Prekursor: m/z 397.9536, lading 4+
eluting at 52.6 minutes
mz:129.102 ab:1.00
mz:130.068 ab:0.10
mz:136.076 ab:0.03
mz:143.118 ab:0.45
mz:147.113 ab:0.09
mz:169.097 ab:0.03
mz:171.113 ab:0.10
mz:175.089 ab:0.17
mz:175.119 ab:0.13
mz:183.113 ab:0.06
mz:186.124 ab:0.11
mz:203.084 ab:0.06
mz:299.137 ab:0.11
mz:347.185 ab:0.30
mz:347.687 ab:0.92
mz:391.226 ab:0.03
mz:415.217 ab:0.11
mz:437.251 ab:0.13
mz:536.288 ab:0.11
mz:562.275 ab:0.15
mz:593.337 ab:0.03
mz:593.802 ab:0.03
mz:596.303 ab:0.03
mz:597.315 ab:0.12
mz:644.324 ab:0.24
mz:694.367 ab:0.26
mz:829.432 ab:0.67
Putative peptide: MAVTDGGKPAVSHYR
Assignment confidence: 99%
Modified residues: none | Molecular formula: C68H109N21O21S | Intensity explained: 30% | Bond coverage: 7 of 14 | Protein: Pseudouridine synthase (rluD, A0A140FVZ6) | Protein's organism: Pseudomonas putida | Observed mass: 1587.785 Da | Residues whose order the peaks leave open: M1-A2, G6-K8, P9-V11, S12-Y14
Ions assigned:
y(1)+: 175.12
y(4)+: 562.28
y(7)+: 829.43
y(7)++: 415.22
y(10)++: 536.29
y(11)++: 593.80
y(12)++: 644.32
b(2)+: 203.08
a(2)+: 175.09
immonium Y: 136.08

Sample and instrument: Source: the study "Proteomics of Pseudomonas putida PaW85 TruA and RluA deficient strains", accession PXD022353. The sample comes from Pseudomonas putida KT2440. Experimental condition: strain: PaW85 (KT2440 isogenic); material: whole cells; genotype: wild type; medium: M9 glucose + casamino acids; time: mid-log phase. Proteins were cut into peptides with trypsin. The spectra were recorded on LTQ Orbitrap XL.